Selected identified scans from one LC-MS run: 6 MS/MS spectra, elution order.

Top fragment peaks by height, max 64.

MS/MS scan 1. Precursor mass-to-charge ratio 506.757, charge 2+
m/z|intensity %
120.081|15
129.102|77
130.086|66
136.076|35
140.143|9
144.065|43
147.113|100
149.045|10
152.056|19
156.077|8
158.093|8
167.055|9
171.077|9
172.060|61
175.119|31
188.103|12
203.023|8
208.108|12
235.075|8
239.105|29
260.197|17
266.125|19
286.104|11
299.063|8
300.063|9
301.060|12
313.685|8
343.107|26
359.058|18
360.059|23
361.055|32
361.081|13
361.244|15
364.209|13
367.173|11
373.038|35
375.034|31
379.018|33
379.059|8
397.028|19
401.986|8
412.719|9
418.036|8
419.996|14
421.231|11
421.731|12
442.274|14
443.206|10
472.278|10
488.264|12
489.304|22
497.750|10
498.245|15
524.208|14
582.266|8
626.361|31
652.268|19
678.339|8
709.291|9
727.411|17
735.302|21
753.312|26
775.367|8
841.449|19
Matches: {"[+42.0106]-ENTHQTLK": "90%"}
Interpreted peaks: y1 (147.113), y2 (260.197), y3 (361.244), y4 (489.304), y5 (626.361), y5^2+ (313.685), y6 (727.411), y6^2+ (364.209), y7 (841.449), y7^2+ (421.231), b1 (172.060), b2 (286.104), b4 (524.208), b5 (652.268), b6 (753.312), y1-H2O (129.102), y1-NH3 (130.086), y4-NH3 (472.278), y7-NH3^2+ (412.719), b6-H2O (735.302), a1 (144.065), precursor-H2O^2+ (497.750), precursor-NH3^2+ (498.245), int(HQ) (266.125), int(THQ) (367.173), y7^2+ isotope (421.731)

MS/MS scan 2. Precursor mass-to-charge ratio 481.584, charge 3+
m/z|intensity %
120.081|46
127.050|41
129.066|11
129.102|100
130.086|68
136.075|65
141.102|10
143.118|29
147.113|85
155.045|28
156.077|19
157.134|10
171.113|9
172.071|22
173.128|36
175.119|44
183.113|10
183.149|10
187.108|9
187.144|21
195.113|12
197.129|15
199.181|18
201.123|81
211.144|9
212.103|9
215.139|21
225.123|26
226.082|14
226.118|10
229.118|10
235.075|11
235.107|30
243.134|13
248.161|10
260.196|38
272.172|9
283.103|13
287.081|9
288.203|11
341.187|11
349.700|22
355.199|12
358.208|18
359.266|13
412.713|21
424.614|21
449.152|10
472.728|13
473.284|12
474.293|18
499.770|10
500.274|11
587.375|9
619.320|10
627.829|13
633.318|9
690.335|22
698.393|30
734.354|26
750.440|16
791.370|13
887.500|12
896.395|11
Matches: {"GNQQQHYLDVIK": "99%"}
Interpreted peaks: y1 (147.113), y2 (260.196), y3 (359.266), y4 (474.293), y5 (587.375), y6 (750.440), y7 (887.500), b2 (172.071), y1-H2O (129.102), y1-NH3 (130.086), y8-NH3^2+ (499.770), y10-NH3^2+ (627.829), b2-NH3 (155.045), b3-NH3 (283.103), Y immonium (136.075), y8-NH3^2+ isotope (500.274)

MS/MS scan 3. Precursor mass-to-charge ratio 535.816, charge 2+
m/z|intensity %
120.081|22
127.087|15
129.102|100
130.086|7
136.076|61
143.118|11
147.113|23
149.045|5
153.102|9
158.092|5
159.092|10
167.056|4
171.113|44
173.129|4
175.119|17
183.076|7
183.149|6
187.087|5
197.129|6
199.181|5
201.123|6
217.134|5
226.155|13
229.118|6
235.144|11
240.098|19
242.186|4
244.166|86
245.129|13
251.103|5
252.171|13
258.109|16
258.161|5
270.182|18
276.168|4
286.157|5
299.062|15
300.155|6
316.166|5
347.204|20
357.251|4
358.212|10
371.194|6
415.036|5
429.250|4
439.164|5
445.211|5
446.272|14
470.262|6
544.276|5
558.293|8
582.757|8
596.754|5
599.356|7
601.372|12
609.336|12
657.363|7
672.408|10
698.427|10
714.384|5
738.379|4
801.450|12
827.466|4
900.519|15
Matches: {"[+42.0106]-KVEAPFIPK": "90%"}
Interpreted peaks: y1 (147.113), y2 (244.166), y3 (357.251), y5 (601.372), y6 (672.408), y7 (801.450), y8 (900.519), b1 (171.113), b2 (270.182), b4 (470.262), b6 (714.384), b7 (827.466), y1-H2O (129.102), y1-NH3 (130.086), y2-H2O (226.155), b2-H2O (252.171), a1 (143.118), a2 (242.186), int(VEA) (300.155), int(APF) (316.166), int(PFI) (358.212), int(APFI) (429.250), int(EAPF) (445.211), F immonium (120.081)

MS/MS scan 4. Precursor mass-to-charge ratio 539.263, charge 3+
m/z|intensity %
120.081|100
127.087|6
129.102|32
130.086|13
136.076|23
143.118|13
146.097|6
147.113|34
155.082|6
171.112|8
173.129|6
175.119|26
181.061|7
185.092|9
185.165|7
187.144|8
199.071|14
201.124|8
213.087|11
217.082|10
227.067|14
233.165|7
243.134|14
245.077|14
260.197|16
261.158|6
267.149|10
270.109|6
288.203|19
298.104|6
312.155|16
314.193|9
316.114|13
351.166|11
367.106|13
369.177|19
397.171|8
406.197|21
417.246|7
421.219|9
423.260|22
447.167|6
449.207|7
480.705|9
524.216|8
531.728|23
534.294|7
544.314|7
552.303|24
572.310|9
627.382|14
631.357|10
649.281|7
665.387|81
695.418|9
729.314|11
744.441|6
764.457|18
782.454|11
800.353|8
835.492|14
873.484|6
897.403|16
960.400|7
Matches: {"FPDVLFPADSEHNK": "90%"}
Interpreted peaks: y1 (147.113), y2 (261.158), y6 (729.314), y7 (800.353), y8 (897.403), y8^2+ (449.207), b5 (572.310), y1-H2O (129.102), y1-NH3 (130.086), a5 (544.314), int(PDV) (312.155), F immonium (120.081)

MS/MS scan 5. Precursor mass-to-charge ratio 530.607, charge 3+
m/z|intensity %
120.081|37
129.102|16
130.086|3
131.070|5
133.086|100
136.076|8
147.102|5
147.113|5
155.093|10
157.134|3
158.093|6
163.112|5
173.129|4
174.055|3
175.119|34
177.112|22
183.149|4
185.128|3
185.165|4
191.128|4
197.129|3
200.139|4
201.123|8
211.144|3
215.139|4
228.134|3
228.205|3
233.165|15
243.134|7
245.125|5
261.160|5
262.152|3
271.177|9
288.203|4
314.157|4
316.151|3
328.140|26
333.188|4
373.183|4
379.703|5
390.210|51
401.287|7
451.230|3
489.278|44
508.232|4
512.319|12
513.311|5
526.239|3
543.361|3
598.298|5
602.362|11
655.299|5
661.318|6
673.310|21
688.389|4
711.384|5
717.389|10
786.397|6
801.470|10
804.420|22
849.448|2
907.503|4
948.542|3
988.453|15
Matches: {"HW[+3.9949]PTFISDIVGASR": "90%"}
Interpreted peaks: y1 (175.119), y2 (262.152), y3 (333.188), y4 (390.210), y5 (489.278), y6 (602.362), y7 (717.389), y8 (804.420), b2 (328.140), b4 (526.239), b5 (673.310), b6 (786.397), b8 (988.453), y1-NH3 (158.093), y2-NH3 (245.125), y4-NH3 (373.183), b4-H2O (508.232), b5-H2O (655.299), int(IS-CO) (173.129), int(IS) (201.123), int(VGA) (228.134), int(FI-CO) (233.165), int(FI) (261.160), int(ISD) (316.151), int(PTFISD) (661.318), F immonium (120.081)

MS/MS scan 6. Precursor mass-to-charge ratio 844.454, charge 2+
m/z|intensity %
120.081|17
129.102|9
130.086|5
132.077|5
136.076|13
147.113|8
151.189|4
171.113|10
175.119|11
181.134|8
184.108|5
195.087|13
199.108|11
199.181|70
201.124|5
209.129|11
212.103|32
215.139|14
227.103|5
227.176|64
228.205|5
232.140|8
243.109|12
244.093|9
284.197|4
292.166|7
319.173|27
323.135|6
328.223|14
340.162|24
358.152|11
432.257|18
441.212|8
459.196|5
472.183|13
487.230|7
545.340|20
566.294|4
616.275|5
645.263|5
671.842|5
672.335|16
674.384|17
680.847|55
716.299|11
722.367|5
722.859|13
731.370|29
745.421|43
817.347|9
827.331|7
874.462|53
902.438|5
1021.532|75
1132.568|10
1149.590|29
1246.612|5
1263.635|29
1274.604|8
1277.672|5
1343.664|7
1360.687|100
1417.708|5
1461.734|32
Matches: {"IITPNQFEAELLSGR": "99%"}
Interpreted peaks: y1 (175.119), y2 (232.140), y3 (319.173), y4 (432.257), y5 (545.340), y6 (674.384), y7 (745.421), y8 (874.462), y9 (1021.532), y10 (1149.590), y11 (1263.635), y12 (1360.687), y12^2+ (680.847), y13 (1461.734), y13^2+ (731.370), b2 (227.176), b3 (328.223), y10-NH3 (1132.568), y10-H2O^2+ (566.294), y11-NH3 (1246.612), y12-NH3 (1343.664), y12-H2O^2+ (671.842), y12-NH3^2+ (672.335), y13-H2O^2+ (722.367), y13-NH3^2+ (722.859), a2 (199.181), int(TP-CO) (171.113), int(PN-CO) (184.108), int(TP) (199.108), int(LS) (201.124), int(PN) (212.103), int(IT) (215.139), int(NQ) (243.109), int(PNQ) (340.162), int(TPNQ) (441.212), int(PNQF) (487.230), int(PNQFE) (616.275), F immonium (120.081)

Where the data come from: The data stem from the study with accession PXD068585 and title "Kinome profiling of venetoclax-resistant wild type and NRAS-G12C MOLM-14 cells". Sample origin: Homo sapiens. Cell lysates (1 mg protein) enriched on multiplexed kinase inhibitor beads, eluted, reduced/alkylated, trypsin digested, C18 desalted; 120-min C18 nanoLC gradient, Orbitrap DDA (HCD, 20 dependent scans). Sample details: strain: MOLM-14; material: cells; genotype: NRAS G12C; extract: multiplexed kinase inhibitor bead enrichment. The digestion used trypsin. MS/MS on Q Exactive HF, fragmentation by HCD.